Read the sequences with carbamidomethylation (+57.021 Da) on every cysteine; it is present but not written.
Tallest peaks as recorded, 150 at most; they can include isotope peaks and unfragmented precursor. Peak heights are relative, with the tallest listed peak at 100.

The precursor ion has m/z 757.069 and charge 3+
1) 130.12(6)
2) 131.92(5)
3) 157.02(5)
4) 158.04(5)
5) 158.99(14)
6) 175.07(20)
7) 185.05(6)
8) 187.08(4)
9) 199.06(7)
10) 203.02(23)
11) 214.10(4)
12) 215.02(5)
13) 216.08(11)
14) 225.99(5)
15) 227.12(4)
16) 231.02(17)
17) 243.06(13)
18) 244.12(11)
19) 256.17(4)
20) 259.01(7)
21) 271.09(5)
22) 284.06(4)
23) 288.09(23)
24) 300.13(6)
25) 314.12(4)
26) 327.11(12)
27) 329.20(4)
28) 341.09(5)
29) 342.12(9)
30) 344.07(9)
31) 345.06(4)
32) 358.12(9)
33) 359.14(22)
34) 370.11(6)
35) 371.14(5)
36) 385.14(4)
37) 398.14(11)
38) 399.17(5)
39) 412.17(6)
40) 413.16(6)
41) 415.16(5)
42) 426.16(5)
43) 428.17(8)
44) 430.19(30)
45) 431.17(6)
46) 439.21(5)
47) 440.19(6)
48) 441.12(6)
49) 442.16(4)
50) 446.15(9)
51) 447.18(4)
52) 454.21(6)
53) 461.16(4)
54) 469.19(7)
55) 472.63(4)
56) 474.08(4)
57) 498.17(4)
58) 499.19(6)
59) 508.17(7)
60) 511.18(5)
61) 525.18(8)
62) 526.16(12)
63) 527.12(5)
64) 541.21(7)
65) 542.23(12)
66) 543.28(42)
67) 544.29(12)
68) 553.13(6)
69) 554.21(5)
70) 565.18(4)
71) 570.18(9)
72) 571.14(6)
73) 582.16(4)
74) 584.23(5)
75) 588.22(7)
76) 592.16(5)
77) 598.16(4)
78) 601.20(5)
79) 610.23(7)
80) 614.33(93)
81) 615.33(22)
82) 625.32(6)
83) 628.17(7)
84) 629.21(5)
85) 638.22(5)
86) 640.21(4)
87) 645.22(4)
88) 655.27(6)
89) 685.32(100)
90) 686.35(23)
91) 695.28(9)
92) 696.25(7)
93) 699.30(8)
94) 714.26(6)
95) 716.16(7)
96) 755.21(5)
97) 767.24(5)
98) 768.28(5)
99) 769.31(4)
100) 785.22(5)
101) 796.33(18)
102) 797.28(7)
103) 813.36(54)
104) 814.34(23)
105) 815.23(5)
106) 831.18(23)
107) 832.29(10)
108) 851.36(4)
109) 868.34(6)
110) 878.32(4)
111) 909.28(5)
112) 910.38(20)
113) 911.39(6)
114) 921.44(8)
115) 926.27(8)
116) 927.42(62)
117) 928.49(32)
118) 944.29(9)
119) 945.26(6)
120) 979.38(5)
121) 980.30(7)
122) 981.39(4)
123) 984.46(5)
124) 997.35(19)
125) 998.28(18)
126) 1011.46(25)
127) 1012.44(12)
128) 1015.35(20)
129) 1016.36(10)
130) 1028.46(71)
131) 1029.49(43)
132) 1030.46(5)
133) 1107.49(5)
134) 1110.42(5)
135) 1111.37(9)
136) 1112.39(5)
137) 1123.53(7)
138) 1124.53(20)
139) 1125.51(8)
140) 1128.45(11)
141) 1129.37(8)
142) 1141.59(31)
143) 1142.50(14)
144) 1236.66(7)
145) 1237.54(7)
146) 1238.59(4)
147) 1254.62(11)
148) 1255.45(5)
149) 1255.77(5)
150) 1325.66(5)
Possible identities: {"TEGWNGADLALLTNQAALAAIR": "99%"}
PTMs: none; Molecular formula: C99H161N29O32; Calculated mass: 2268.1862 Da; Explained intensity: 64%; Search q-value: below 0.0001; From protein: Vesicle-fusing ATPase (Tery_2337, Q112L7); Position in protein: 574-595; Organism: Trichodesmium erythraeum; Precursor neutral mass: 2268.185 Da; Order not fixed by the main ion series: T1-E2, G3-W4
Peak identities: 157.02: y1-18, 158.99: Imm-W, 175.07: y1, 203.02: a2, 231.02: b2, 288.09: y2, 341.09: y3-18, 342.12: y3-17, 359.14: y3, 412.17: y4-18, 430.19: y4, 431.17: y4+i, 446.15: a4, 474.08: b4, 525.18: y5-18, 543.28: y5, 544.29: y5+i, 570.18: b5-18, 588.22: b5, 614.33: y6, 615.33: y6+i, 645.22: b6, 685.32: y7, 686.35: y7+i, 716.16: b7, 796.33: y8-17, 797.28: y8-17+i, 813.36: y8, 814.34: y8+i, 831.18: b8, 832.29: b8+i, 910.38: y9-17, 926.27: b9-18, 927.42: y9, 928.49: y9+i, 944.29: b9, 945.26: b9+i, 997.35: b10-18, 1015.35: b10, 1016.36: b10+i, 1028.46: y10, 1029.49: y10+i, 1111.37: b11-17, 1112.39: b11-17+i, 1124.53: y11-17, 1125.51: y11-17+i, 1128.45: b11, 1129.37: b11+i, 1141.59: y11, 1142.50: y11+i, 1254.62: y12, 1255.45: y12+i, 1325.66: y13

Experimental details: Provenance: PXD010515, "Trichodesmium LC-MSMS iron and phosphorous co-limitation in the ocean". The sample is from Trichodesmium erythraeum IMS101. Experimental condition: strain: IMS101. The proteins had been digested by trypsin. Tandem mass spectra were obtained on Orbitrap Fusion. Fragment masses are of low resolution, good to about 0.5 m/z.